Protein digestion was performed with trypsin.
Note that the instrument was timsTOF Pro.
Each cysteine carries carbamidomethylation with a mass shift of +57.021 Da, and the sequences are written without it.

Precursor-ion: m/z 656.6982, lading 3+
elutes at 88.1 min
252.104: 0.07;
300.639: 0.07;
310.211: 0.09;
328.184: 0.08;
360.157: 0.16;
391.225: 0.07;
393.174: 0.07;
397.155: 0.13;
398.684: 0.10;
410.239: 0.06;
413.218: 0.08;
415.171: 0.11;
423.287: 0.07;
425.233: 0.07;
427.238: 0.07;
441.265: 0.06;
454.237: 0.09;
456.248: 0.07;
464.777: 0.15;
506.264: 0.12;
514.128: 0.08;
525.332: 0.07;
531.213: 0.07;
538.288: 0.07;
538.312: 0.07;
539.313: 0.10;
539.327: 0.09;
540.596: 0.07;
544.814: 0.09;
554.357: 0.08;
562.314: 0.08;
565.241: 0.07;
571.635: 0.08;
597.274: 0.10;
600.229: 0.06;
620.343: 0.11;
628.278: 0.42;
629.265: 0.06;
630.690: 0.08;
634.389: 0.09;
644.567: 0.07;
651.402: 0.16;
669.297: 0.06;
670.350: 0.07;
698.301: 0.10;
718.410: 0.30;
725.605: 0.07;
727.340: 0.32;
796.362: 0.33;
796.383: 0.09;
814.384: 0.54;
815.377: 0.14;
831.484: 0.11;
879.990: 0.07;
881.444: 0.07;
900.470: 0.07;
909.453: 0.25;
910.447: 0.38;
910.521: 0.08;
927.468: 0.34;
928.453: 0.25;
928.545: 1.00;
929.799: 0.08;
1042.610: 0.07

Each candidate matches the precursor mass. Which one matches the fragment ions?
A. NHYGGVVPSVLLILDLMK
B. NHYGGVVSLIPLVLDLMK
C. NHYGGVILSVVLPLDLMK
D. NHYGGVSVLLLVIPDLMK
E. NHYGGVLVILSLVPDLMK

B: NHYGGVVSLIPLVLDLMK. b and y ions matched in the spectrum: 5 for A, 10 for B, 6 for C, 8 for D and 4 for E.

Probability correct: 99%
Fragment ions:
b2+ 252.104
PLV internal 310.211
VLD internal 328.184
DLM internal 360.157
b3-H2O+ 397.155
b8-H2O++ 398.684
b3+ 415.171
LVLD internal 441.265
y8++ 464.777
y4+ 506.264
b6+ 628.278
PLVLDL internal 651.402
y6+ 718.410
b7+ 727.340
b8-H2O+ 796.383
b8+ 814.384
y7+ 831.484
b9-H2O+ 909.453
b9-NH3+ 910.447
y8-H2O+ 910.521
b9+ 927.468
y8+ 928.545